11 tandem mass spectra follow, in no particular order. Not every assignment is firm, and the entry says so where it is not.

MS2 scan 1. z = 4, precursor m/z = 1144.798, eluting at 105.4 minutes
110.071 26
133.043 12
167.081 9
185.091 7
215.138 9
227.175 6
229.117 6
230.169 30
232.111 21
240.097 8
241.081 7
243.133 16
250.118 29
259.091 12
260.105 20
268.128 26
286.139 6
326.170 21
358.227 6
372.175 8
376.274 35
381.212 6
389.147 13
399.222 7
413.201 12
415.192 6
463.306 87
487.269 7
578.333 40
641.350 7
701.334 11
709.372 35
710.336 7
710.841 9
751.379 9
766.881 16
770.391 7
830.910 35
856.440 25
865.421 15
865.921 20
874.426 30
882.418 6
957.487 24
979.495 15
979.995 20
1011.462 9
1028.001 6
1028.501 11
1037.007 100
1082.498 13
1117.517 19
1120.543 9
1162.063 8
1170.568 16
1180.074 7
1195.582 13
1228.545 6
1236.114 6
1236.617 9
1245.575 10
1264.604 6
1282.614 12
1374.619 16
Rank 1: (tmt)-QETYMEALSHLQSPLDPSTLLEEVC(cam)VEQC(cam)TFMDSK(tmt) isolated at M+2 (near certain)
Elemental formula: C191[13C]8H315N45[15N]2O67S4
Intensity explained: 93%
Cleavages seen: 24 of 34
Order not shown by the fragments: T3-Y4, P14-L15, P17-L20, L21-V26
Explained peaks: 376.274 -> y1 +K(tmt), 463.306 -> y2 +S, 578.333 -> y3 +D, 709.372 -> y4 +M, 856.440 -> y5 +F, 957.487 -> y6 +T, 1117.517 -> y7 +C(cam), 1245.575 -> y8 +Q, 1374.619 -> y9 +E, 358.227 -> b1 +(tmt)-Q, 487.269 -> b2 +E, 751.379 -> b4 +TY, 882.418 -> b5 +M, 1011.462 -> b6 +E, 1082.498 -> b7 +A, 1195.582 -> b8 +L, 1282.614 -> b9 +S, 710.336 -> b10²⁺ +H, 766.881 -> b11²⁺ +L, 830.910 -> b12²⁺ +Q, 874.426 -> b13²⁺ +S, 979.495 -> b15²⁺ +PL, 1037.007 -> b16²⁺ +D, 1236.114 -> b20²⁺, 1228.545 -> y8-NH3, 1264.604 -> b9-H2O, 701.334 -> b10-H2O²⁺, 865.421 -> b13-H2O²⁺, 865.921 -> b13-NH3²⁺, 1028.001 -> b16-H2O²⁺, 1028.501 -> b16-NH3²⁺, 1120.543 -> b18-NH3²⁺, 1170.568 -> b19-H2O²⁺, 167.081 -> internal-SP-H2O, 185.091 -> internal-SP, 215.138 -> internal-TL, 227.175 -> internal-LL, 229.117 -> internal-LD, 232.111 -> internal-VC(cam)-CO, 241.081 -> internal-EE-H2O, 243.133 -> internal-LE, 259.091 -> internal-EE, 260.105 -> internal-VC(cam), 268.128 -> internal-PST-H2O, 286.139 -> internal-PST, 326.170 -> internal-PLD, 372.175 -> internal-LEE, 389.147 -> internal-EVC(cam), 399.222 -> internal-PSTL, 413.201 -> internal-SPLD, 641.350 -> internal-PSTLLE, 110.071 -> Imm-H, 133.043 -> Imm-C(cam), 230.169 -> intact tag, 710.841 -> b10²⁺+i, 979.995 -> b15²⁺+i, 1236.617 -> b20²⁺+i

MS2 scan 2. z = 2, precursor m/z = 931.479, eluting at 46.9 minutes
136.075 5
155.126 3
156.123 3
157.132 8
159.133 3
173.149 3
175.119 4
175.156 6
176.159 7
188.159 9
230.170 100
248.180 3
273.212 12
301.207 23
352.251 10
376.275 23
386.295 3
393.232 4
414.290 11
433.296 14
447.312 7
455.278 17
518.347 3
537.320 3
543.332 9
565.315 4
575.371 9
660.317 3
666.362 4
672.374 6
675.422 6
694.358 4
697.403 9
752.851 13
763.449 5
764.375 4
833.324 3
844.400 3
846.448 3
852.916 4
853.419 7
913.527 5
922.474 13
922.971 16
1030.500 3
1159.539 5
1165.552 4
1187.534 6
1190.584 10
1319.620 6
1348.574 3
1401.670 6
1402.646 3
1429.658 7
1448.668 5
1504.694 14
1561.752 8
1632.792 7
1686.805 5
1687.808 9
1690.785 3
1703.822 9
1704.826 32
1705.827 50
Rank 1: (tmt)-ALEESNYELEGK(tmt) and a sodium ion in place of a proton (+21.982 Da), position not fixed by the fragments (very likely)
Explained peaks: 376.275 -> y1 +K(tmt), 433.296 -> y2 +G, 697.403 -> y4 +LE(na), 1190.584 -> y8, 1319.620 -> y9 +E, 660.317 -> y9²⁺, 1448.668 -> y10 +E, 1561.752 -> y11 +L, 301.207 -> b1 +(tmt)-A, 414.290 -> b2 +L, 543.332 -> b3 +E, 672.374 -> b4 +E, 1165.552 -> b8, 1429.658 -> b10 +LE(na), 273.212 -> a1, 386.295 -> a2, 1401.670 -> a10, 922.474 -> precursor-H2O²⁺, 922.971 -> precursor-NH3²⁺, 136.075 -> Imm-Y, 230.170 -> intact tag

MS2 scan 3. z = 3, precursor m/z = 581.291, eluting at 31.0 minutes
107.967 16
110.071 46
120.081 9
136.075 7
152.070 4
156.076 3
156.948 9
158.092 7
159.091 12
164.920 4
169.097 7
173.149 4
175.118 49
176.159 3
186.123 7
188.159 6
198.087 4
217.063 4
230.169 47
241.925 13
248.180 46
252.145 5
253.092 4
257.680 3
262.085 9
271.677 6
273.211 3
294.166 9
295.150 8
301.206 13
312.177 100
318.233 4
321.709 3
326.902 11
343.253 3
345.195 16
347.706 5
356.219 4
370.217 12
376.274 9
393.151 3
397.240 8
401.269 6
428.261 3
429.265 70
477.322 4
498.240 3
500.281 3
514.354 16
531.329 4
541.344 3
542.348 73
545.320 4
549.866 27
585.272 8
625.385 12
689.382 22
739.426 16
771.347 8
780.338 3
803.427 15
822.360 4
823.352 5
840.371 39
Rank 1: (tmt)-AQIM(ox)NVS(-h2o)WSADHR (very likely)
Elemental formula: C72[13C]4H117N22[15N]O22S
Intensity explained: 68%
Cleavages seen: 11 of 12
Order not shown by the fragments: A10-D11
Explained peaks: 175.118 -> y1 +R, 312.177 -> y2 +H, 498.240 -> y4 +AD, 585.272 -> y5 +S, 771.347 -> y6 +W, 840.371 -> y7 +S(-h2o), 301.206 -> b1 +(tmt)-A, 429.265 -> b2 +Q, 542.348 -> b3 +I, 689.382 -> b4 +M(ox), 803.427 -> b5 +N, 158.092 -> y1-NH3, 294.166 -> y2-H2O, 295.150 -> y2-NH3, 822.360 -> y7-H2O, 823.352 -> y7-NH3, 625.385 -> b4-CH4SO, 739.426 -> b5-CH4SO, 273.211 -> a1, 401.269 -> a2, 514.354 -> a3, 169.097 -> internal-VS(-h2o), 253.092 -> internal-DH, 262.085 -> internal-M(ox)N, 110.071 -> Imm-H, 159.091 -> Imm-W, 230.169 -> intact tag

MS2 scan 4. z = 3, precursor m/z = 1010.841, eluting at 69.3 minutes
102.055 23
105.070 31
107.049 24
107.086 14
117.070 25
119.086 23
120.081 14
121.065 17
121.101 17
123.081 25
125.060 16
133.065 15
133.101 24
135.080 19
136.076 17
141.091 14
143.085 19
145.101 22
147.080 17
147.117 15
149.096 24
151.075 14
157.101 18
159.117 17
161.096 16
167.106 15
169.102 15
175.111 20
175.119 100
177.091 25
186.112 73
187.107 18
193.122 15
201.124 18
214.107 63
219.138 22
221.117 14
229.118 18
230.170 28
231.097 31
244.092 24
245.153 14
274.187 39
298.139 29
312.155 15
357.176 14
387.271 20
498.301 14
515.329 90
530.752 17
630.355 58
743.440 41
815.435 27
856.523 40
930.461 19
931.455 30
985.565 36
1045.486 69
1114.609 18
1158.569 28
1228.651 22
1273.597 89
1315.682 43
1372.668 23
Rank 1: (tmt)-LEDK(succ)DDLDVTELSNEELLDQLVR (very likely)
Elemental formula: C126[13C]4H213N30[15N]O51
Intensity explained: 53%
Cleavages seen: 17 of 22
Order not shown by the fragments: L1-K4, T10-L12
Explained peaks: 175.119 -> y1 +R, 274.187 -> y2 +V, 387.271 -> y3 +L, 515.329 -> y4 +Q, 630.355 -> y5 +D, 743.440 -> y6 +L, 856.523 -> y7 +L, 985.565 -> y8 +E, 1114.609 -> y9 +E, 1228.651 -> y10 +N, 1315.682 -> y11 +S, 815.435 -> b4, 930.461 -> b5 +D, 1045.486 -> b6 +D, 1158.569 -> b7 +L, 1273.597 -> b8 +D, 1372.668 -> b9 +V, 498.301 -> y4-NH3, 201.124 -> internal-VT, 229.118 -> internal-DL, 231.097 -> internal-TE, 244.092 -> internal-NE, 357.176 -> internal-LDQ, 102.055 -> Imm-E, 230.170 -> intact tag

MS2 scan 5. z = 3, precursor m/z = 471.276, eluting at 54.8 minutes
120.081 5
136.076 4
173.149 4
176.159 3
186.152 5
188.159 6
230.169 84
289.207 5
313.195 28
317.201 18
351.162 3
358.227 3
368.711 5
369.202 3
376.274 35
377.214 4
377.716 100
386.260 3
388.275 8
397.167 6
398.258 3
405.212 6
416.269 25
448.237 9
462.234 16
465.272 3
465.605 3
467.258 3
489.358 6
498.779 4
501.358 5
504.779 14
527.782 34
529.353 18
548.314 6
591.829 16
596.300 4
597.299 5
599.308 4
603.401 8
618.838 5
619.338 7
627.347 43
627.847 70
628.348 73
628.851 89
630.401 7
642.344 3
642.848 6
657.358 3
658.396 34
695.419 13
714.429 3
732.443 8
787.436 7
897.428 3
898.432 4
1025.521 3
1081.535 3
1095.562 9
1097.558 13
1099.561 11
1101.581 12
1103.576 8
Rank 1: (tmt)-SVIEENIK(tmt) with a sodium ion in place of a proton (+21.982 Da); the site is not settled (very likely)
Explained peaks: 376.274 -> y1 +K(tmt), 489.358 -> y2 +I, 603.401 -> y3 +N, 377.716 -> y4²⁺ +E(na), 498.779 -> y6²⁺ +IE, 548.314 -> y7²⁺ +V, 317.201 -> b1 +(tmt)-S, 416.269 -> b2 +V, 529.353 -> b3 +I, 658.396 -> b4 +E, 368.711 -> y4-H2O²⁺, 369.202 -> y4-NH3²⁺, 398.258 -> b2-H2O, 289.207 -> a1, 388.275 -> a2, 501.358 -> a3, 630.401 -> a4, 465.272 -> precursor-H2O³⁺, 465.605 -> precursor-NH3³⁺, 230.169 -> intact tag

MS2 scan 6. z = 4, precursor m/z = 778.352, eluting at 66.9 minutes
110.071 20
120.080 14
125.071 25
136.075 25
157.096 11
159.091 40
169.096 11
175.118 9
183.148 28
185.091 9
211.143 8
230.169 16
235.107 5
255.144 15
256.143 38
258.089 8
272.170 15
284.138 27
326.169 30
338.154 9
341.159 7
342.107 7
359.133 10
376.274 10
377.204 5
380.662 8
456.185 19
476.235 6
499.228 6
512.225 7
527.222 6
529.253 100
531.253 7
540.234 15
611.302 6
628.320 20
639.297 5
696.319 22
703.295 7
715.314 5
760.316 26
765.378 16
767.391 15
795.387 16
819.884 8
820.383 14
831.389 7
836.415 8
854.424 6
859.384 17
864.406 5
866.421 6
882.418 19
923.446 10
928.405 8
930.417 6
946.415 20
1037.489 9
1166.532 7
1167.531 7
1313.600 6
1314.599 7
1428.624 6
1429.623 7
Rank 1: (tmt)-M(ox)M(diox)YGVSPWGDAPIDFENSAHVPC(cam)PR (very likely)
Elemental formula: C133[13C]4H201N34[15N]O42S3
Intensity explained: 86%
Cleavages seen: 18 of 24
Order not shown by the fragments: P7-A11, P12-I13, P22-C23
Explained peaks: 175.118 -> y1 +R, 272.170 -> y2 +P, 529.253 -> y4 +PC(cam), 628.320 -> y5 +V, 765.378 -> y6 +H, 836.415 -> y7 +A, 923.446 -> y8 +S, 1037.489 -> y9 +N, 1166.532 -> y10 +E, 1313.600 -> y11 +F, 1428.624 -> y12 +D, 819.884 -> y14²⁺ +PI, 377.204 -> b1 +(tmt)-M(ox), 540.234 -> b2 +M(diox), 703.295 -> b3 +Y, 760.316 -> b4 +G, 859.384 -> b5 +V, 946.415 -> b6 +S, 255.144 -> y2-NH3, 512.225 -> y4-NH3, 1167.531 -> y21-NH3²⁺, 476.235 -> b2-CH4SO, 639.297 -> b3-CH4SO, 696.319 -> b4-CH4SO, 795.387 -> b5-CH4SO, 882.418 -> b6-CH4SO, 928.405 -> b6-H2O, 831.389 -> a5, 157.096 -> internal-GV, 169.096 -> internal-AP, 183.148 -> internal-PI-CO, 185.091 -> internal-SP, 211.143 -> internal-PI, 256.143 -> internal-PW-CO, 258.089 -> internal-PC(cam), 284.138 -> internal-PW, 326.169 -> internal-PID, 341.159 -> internal-PWG, 359.133 -> internal-WGD, 456.185 -> internal-PWGD, 527.222 -> internal-PWGDA, 110.071 -> Imm-H, 120.080 -> Imm-F, 136.075 -> Imm-Y, 159.091 -> Imm-W, 230.169 -> intact tag, 820.383 -> y14²⁺+i, 1314.599 -> y11+i, 1429.623 -> y12+i

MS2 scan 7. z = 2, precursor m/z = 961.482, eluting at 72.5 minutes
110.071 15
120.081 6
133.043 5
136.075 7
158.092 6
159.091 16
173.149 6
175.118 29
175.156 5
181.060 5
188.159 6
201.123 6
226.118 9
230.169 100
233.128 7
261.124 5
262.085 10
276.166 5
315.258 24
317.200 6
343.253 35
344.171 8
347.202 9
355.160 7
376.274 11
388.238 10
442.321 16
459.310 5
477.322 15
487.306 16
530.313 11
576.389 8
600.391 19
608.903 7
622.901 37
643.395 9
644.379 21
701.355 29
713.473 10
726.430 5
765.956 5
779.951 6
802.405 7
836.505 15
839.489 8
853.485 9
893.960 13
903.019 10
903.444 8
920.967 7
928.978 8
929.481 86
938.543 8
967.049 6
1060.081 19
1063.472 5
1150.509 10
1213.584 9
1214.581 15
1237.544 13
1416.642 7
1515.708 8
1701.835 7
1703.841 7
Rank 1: (tmt)-IVSDGNGM(ox)NAWVAWR isolated at M+1 (toss-up) / (tmt)-IVSDGNGMNAW(ox)VAWR isolated at M+1 (long shot)
Same sequence; the site is what is uncertain.
Explained peaks, taking the likeliest candidate: 175.118 -> y1 +R, 343.253 -> b1 +(tmt)-I, 442.321 -> b2 +V, 644.379 -> b4 +SD, 158.092 -> y1-NH3, 344.171 -> y2-NH3, 1213.584 -> y11-CH4SO, 315.258 -> a1, 928.978 -> precursor-CH4SO²⁺, 159.091 -> Imm-W, 230.169 -> intact tag, 929.481 -> precursor-CH4SO²⁺+i, 1214.581 -> y11-CH4SO+i

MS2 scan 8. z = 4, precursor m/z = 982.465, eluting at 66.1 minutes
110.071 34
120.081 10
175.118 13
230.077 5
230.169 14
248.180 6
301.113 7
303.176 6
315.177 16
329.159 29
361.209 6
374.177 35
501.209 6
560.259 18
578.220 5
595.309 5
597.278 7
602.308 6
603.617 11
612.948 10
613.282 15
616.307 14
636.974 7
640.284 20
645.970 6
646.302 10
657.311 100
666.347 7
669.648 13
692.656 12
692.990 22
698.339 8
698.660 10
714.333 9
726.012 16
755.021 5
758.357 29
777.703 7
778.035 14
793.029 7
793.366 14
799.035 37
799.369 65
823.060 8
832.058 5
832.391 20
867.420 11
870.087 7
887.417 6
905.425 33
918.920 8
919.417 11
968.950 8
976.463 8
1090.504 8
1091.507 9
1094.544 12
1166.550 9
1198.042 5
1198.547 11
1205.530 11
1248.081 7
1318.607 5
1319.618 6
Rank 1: (tmt)-MSFASNLNHYGM(ox)THVASVSDVLLDNAFTPPC(cam)QR isolated at M+2 (likely) / (tmt)-MSFASNLN(deam)HYGM(ox)THVASVSDVLLDNAFTPPC(cam)QR isolated at M+1 (long shot)
Deamidation and a 13C precursor both add about 1 Da.
Explained peaks, taking the likeliest candidate: 175.118 -> y1 +R, 303.176 -> y2 +Q, 560.259 -> y4 +PC(cam), 657.311 -> y5 +P, 329.159 -> y5²⁺, 758.357 -> y6 +T, 905.425 -> y7 +F, 976.463 -> y8 +A, 1090.504 -> y9 +N, 1205.530 -> y10 +D, 1318.607 -> y11 +L, 361.209 -> b1 +(tmt)-M, 595.309 -> b3 +SF, 666.347 -> b4 +A, 867.420 -> b6 +SN, 1094.544 -> b8 +LN, 616.307 -> b9²⁺ +H, 918.920 -> b14²⁺, 612.948 -> b14³⁺, 645.970 -> b15³⁺ +V, 669.648 -> b16³⁺ +A, 698.660 -> b17³⁺ +S, 1198.042 -> b20²⁺ +VSD, 799.035 -> b20³⁺, 832.058 -> b21³⁺ +V, 640.284 -> y5-NH3, 887.417 -> y7-H2O, 230.077 -> internal-DN, 301.113 -> internal-DNA, 110.071 -> Imm-H, 120.081 -> Imm-F, 230.169 -> intact tag, 613.282 -> b14³⁺+i, 646.302 -> b15³⁺+i, 799.369 -> b20³⁺+i, 832.391 -> b21³⁺+i, 919.417 -> b14²⁺+i, 1091.507 -> y9+i, 1198.547 -> b20²⁺+i, 1319.618 -> y11+i

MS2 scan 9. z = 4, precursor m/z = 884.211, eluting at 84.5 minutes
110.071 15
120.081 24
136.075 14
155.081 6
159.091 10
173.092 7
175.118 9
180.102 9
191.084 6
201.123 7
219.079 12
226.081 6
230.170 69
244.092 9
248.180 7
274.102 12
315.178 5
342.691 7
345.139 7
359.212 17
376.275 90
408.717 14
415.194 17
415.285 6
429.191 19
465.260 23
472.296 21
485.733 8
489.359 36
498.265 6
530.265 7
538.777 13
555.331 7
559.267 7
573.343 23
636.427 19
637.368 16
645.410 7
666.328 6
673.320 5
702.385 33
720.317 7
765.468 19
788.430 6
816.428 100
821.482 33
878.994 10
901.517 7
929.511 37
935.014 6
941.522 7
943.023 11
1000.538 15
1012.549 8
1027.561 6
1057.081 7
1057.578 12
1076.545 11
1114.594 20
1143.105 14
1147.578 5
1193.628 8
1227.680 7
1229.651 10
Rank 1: (tmt)-EITENLM(ox)ATGDLDQDGK(tmt)ISFDEFIK(tmt) isolated at M+1 (near certain)
Elemental formula: C147[13C]12H253N32[15N]3O52S
Intensity explained: 75%
Cleavages seen: 21 of 24
Order not shown by the fragments: G10-D11, G16-K17, F20-D21
Explained peaks: 376.275 -> y1 +K(tmt), 489.359 -> y2 +I, 636.427 -> y3 +F, 765.468 -> y4 +E, 1027.561 -> y6 +FD, 1114.594 -> y7 +S, 1227.680 -> y8 +I, 821.482 -> y10²⁺ +GK(tmt), 878.994 -> y11²⁺ +D, 943.023 -> y12²⁺ +Q, 1000.538 -> y13²⁺ +D, 1057.081 -> y14²⁺ +L, 1143.105 -> y16²⁺ +GD, 1193.628 -> y17²⁺ +T, 359.212 -> b1 +(tmt)-E, 472.296 -> b2 +I, 573.343 -> b3 +T, 702.385 -> b4 +E, 816.428 -> b5 +N, 929.511 -> b6 +L, 1076.545 -> b7 +M(ox), 1147.578 -> b8 +A, 555.331 -> b3-H2O, 1012.549 -> b7-CH4SO, 788.430 -> a5, 901.517 -> a6, 155.081 -> internal-AT-H2O, 173.092 -> internal-AT, 191.084 -> internal-M(ox)A-CO, 201.123 -> internal-IS, 219.079 -> internal-M(ox)A, 226.081 -> internal-EN-H2O, 244.092 -> internal-EN, 274.102 -> internal-TGD, 345.139 -> internal-TEN, 415.285 -> internal-GK(tmt), 120.081 -> Imm-F, 230.170 -> intact tag, 1057.578 -> y14²⁺+i

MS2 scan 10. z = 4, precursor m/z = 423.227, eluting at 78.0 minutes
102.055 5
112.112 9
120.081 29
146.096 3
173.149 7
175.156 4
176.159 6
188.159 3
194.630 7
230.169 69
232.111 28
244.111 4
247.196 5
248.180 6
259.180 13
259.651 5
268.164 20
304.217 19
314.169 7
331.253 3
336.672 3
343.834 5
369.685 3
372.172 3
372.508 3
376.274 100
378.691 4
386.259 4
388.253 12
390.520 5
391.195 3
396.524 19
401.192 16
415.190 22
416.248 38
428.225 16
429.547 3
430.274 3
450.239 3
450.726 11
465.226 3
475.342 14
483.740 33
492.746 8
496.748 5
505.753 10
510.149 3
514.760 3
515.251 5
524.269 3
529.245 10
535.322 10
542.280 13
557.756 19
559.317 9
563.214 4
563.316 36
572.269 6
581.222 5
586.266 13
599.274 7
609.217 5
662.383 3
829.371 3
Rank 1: (tmt)-WFVEVEGTVK(tmt) with a calcium ion in place of two protons (+37.947 Da); the site is not settled (very likely)
Explained peaks: 376.274 -> y1 +K(tmt), 475.342 -> y2 +V, 514.760 -> y7²⁺, 416.248 -> b1 +(tmt)-W, 563.316 -> b2 +F, 662.383 -> b3 +V, 829.371 -> b4 +E(ca), 505.753 -> y7-H2O²⁺, 388.253 -> a1, 535.322 -> a2, 102.055 -> Imm-E, 120.081 -> Imm-F, 230.169 -> intact tag

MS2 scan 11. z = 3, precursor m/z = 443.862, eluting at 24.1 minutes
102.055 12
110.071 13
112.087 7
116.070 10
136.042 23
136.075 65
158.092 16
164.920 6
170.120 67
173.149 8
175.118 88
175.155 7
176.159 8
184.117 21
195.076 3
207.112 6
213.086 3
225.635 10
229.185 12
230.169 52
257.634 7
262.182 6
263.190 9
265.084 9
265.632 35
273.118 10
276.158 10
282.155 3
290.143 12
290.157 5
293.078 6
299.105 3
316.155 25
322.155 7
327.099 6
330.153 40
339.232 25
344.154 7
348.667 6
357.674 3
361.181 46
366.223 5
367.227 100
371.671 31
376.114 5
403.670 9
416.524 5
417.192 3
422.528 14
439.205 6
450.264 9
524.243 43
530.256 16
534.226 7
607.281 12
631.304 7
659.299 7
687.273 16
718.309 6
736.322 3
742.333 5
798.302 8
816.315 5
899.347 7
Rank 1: (tmt)-HM(diox)EM(ox)YADR (very likely)
Elemental formula: C51[13C]4H85N14[15N]O19S2
Intensity explained: 66%
Cleavages seen: 7 of 7
Order not shown by the fragments: none
Explained peaks: 175.118 -> y1 +R, 290.143 -> y2 +D, 361.181 -> y3 +A, 524.243 -> y4 +Y, 367.227 -> b1 +(tmt)-H, 184.117 -> b1²⁺, 530.256 -> b2 +M(diox), 265.632 -> b2²⁺, 659.299 -> b3 +E, 330.153 -> b3²⁺, 403.670 -> b4²⁺ +M(ox), 158.092 -> y1-NH3, 273.118 -> y2-NH3, 344.154 -> y3-NH3, 607.281 -> y5-CH4SO, 736.322 -> y6-CH4SO, 899.347 -> y7-CH4SO, 742.333 -> b4-CH4SO, 339.232 -> a1, 631.304 -> a3, 422.528 -> precursor-CH4SO³⁺, 265.084 -> internal-M(diox)E-CO, 293.078 -> internal-M(diox)E, 102.055 -> Imm-E, 110.071 -> Imm-H, 112.087 -> Imm-R-NH3, 136.075 -> Imm-Y, 230.169 -> intact tag

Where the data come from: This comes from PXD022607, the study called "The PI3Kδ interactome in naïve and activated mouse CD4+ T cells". The sample analysed here came from Mus musculus. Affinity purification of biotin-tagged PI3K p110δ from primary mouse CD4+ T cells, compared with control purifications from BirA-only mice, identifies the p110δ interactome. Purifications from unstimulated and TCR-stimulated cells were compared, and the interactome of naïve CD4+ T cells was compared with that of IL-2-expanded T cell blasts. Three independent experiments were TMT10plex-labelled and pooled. Sample details: material: CD4+ T cell blasts; extract: streptavidin affinity purification; mixed: p110δ-AviTag vs control pull-down, unstimulated vs TCR-stimulated. The digesting enzyme was trypsin. The instrument in this experiment was Q Exactive Plus; ions were fragmented by HCD.